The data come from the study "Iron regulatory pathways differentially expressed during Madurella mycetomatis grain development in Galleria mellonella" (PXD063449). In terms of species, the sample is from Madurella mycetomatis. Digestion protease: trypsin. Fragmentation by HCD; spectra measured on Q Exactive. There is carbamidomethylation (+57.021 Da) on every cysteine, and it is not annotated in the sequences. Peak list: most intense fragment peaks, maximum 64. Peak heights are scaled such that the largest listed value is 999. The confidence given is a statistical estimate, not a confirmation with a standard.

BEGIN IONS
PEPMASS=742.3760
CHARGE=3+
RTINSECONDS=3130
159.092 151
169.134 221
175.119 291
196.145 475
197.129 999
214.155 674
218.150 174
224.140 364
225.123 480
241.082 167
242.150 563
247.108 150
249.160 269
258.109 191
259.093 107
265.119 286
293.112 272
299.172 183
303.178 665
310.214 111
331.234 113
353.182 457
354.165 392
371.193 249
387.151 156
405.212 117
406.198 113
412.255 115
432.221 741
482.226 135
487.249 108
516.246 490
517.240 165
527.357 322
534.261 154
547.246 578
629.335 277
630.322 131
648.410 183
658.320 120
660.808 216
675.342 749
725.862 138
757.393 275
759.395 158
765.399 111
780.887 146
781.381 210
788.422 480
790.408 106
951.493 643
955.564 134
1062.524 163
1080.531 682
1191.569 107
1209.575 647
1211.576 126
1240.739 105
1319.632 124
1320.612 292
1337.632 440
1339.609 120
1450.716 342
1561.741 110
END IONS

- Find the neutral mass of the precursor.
  That works out to 2224.106 Da: (m/z − 1.00728) × 3.

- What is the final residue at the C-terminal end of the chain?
  That is arginine (R).

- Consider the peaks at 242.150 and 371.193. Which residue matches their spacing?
  Subtraction gives 129.043, which matches the residue mass of glutamate (E) (129.043).

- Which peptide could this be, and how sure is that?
    QLEYIQLQEEYIKDEQR, firm

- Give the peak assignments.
  y(1) at 175.119, y(2) at 303.178, y(3) at 432.221, y(4) at 547.246, y(5) at 675.342, y(6) at 788.422, y(7) at 951.493, y(8) at 1080.531, y(9) at 1209.575, y(10) at 1337.632, y(11) at 1450.716, y(11)++ at 725.862, b(2) at 242.150, b(3) at 371.193, b(4) at 534.261, y(4)-H2O++ at 265.119, y(5)-NH3 at 658.320, y(8)-H2O at 1062.524, y(9)-H2O at 1191.569, y(10)-H2O at 1319.632, y(10)-NH3 at 1320.612, y(10)-NH3++ at 660.808, y(12)-NH3 at 1561.741, y(12)-H2O++ at 780.887, y(12)-NH3++ at 781.381, b(2)-H2O at 224.140, b(2)-NH3 at 225.123, b(3)-H2O at 353.182, b(3)-NH3 at 354.165, b(4)-H2O at 516.246, b(5)-H2O at 629.335, b(6)-H2O at 757.393, a(2) at 214.155, internal-EE-H2O at 241.082, internal-QE at 258.109, internal-EE at 259.093, internal-EY at 293.112, internal-QEE at 387.151, internal-YIQ at 405.212, internal-LEY at 406.198

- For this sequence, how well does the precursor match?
  The mass error is +2.2 ppm, as the calculated m/z is 742.3743.

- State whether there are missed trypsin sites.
  1: after K13.